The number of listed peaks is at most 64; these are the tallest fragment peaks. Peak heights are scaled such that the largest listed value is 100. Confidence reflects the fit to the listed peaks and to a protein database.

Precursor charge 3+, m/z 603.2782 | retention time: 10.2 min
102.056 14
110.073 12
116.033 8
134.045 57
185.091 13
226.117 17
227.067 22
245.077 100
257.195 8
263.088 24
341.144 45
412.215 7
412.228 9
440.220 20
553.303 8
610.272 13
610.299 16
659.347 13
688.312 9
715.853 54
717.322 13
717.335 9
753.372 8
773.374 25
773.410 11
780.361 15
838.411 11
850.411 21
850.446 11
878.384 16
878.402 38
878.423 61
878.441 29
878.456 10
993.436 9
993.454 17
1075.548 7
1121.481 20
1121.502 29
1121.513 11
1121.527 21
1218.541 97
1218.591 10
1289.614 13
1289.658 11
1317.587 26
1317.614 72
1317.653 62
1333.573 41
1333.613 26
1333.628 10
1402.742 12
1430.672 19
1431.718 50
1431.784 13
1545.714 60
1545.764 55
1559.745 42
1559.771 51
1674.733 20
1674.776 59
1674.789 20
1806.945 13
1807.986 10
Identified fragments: 134.045 is y1, 263.088 is y2, 993.436 is b9, 1218.541 is b11, 1333.573 is b12, 1545.714 is b14, 773.374 is b14++, 1674.776 is b15, 116.033 is y1-H2O, 245.077 is y2-H2O, 185.091 is a2, 341.144 is internal PQD, 102.056 is Imm-E, 110.073 is Imm-H
Best match: DPPSDRTSHPQDVIED (high, 90%)
Monoisotopic mass: 1806.8020 Da
Mass error: +5.9 ppm
Backbone bonds with an ion: 5 of 15
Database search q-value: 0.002
From protein: Solute carrier family 12 member 6 (SLC12A6, Q9UHW9)
Order not fixed by the main ion series: D1-H9, P10-Q11, V13-I14

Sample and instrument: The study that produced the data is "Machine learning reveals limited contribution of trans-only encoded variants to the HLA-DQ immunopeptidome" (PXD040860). The sample was taken from Homo sapiens. Sample details: run type: fraction series; strain: IHW09090; material: HLA-homozygous B lymphoblastoid cells; medium: RPMI with 15% fetal bovine serum and sodium pyruvate; extract: HLA-DQ-bound peptides (SPVL3 antibody affinity eluate); fraction: RP-HPLC fraction 17. Sample preparation did not include digestion with a protease. Instrument of acquisition: TripleTOF 5600.